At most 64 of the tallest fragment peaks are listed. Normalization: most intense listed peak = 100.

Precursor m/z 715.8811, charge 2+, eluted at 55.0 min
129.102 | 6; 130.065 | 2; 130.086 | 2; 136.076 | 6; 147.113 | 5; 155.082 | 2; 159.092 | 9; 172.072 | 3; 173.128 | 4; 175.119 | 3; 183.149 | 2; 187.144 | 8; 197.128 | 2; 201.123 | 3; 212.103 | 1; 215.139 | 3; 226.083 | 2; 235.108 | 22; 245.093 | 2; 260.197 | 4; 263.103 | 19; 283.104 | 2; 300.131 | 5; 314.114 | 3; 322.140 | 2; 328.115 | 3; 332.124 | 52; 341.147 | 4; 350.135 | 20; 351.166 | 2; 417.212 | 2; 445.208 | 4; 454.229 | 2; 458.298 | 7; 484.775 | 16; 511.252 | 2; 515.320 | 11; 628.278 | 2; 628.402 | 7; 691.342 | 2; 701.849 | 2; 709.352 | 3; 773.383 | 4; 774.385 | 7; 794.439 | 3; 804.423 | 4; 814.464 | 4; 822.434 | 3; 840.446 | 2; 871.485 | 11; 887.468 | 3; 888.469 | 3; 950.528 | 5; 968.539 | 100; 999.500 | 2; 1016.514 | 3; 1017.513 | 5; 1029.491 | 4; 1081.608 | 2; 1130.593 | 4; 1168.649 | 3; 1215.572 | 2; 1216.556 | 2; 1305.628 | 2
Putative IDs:
  DFSLPGGELGPTLK: 99%
Mods: none; Molecular formula: C65H103N15O21; Mass error: +1.6 ppm; Share of listed intensity explained: 76%; Bonds covered: 10 of 13; Order taken from the database: D1-F2, G7-E8, P11-T12
Fragment matches: y_1 (147.11), y_2 (260.20), y_4 (458.30), y_5 (515.32), y_6 (628.40), y_8 (814.46), y_9 (871.49), y_10 (968.54), y_10++ (484.78), y_12 (1168.65), b_2 (263.10), b_3 (350.14), y_1-H2O (129.10), y_1-NH3 (130.09), y_10-H2O (950.53), b_2-H2O (245.09), b_3-H2O (332.12), b_4-H2O (445.21), a_2 (235.11), a_3 (322.14), internal PG (155.08), internal SL-CO (173.13), internal TL-CO (187.14), internal TL-H2O (197.13), internal SL (201.12), internal PGG (212.10), internal TL (215.14), internal PGGE (341.15), internal PGGEL (454.23), internal PGGELG (511.25)

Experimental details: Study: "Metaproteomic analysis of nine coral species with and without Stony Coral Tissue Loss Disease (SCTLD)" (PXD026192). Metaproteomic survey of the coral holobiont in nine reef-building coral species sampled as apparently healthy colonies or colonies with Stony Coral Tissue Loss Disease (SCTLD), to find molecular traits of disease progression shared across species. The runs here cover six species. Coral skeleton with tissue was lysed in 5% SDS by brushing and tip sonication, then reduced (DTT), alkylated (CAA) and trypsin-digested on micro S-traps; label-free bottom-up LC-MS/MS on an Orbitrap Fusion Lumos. Conditions of this sample: organism: Meandrina meandrites; material: coral nubbin (tissue with skeleton). Proteolysis: trypsin. Instrument of acquisition: Orbitrap Fusion Lumos.